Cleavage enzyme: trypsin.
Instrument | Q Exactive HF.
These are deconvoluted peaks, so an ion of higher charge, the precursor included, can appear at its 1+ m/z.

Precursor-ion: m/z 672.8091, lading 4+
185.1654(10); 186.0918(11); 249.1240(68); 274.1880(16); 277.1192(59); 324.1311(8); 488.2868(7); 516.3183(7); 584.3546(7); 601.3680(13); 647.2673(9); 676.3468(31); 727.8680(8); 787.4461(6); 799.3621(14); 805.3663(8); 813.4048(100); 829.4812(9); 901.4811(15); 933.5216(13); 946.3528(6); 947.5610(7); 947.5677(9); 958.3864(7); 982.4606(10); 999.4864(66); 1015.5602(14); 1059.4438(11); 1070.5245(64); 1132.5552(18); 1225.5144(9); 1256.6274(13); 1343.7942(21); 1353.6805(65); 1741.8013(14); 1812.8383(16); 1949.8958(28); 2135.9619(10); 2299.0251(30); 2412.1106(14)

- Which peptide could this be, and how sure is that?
  FEIYGEHADGDTPSVAWHC(cam)EVLR
Estimated confidence: secure

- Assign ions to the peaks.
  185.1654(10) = none; 186.0918(11) = none; 249.1240(68) = a2; 274.1880(16) = none; 277.1192(59) = b2; 324.1311(8) = int(GEH); 488.2868(7) = none; 516.3183(7) = y4; 584.3546(7) = none; 601.3680(13) = none; 647.2673(9) = none; 676.3468(31) = y5; 727.8680(8) = y12 2+; 787.4461(6) = none; 799.3621(14) = none; 805.3663(8) = none; 813.4048(100) = y6; 829.4812(9) = none; 901.4811(15) = none; 933.5216(13) = none; 946.3528(6) = none; 947.5610(7) = none; 947.5677(9) = none; 958.3864(7) = none; 982.4606(10) = y7-NH3; 999.4864(66) = y7; 1015.5602(14) = none; 1059.4438(11) = none; 1070.5245(64) = y8; 1132.5552(18) = none; 1225.5144(9) = none; 1256.6274(13) = y10; 1343.7942(21) = none; 1353.6805(65) = y11; 1741.8013(14) = y15; 1812.8383(16) = y16; 1949.8958(28) = y17; 2135.9619(10) = y19; 2299.0251(30) = y20; 2412.1106(14) = y21

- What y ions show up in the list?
  y4, y5, y6, y7, y8, y10, y11, y12, y15, y16, y17, y19, y20 and y21.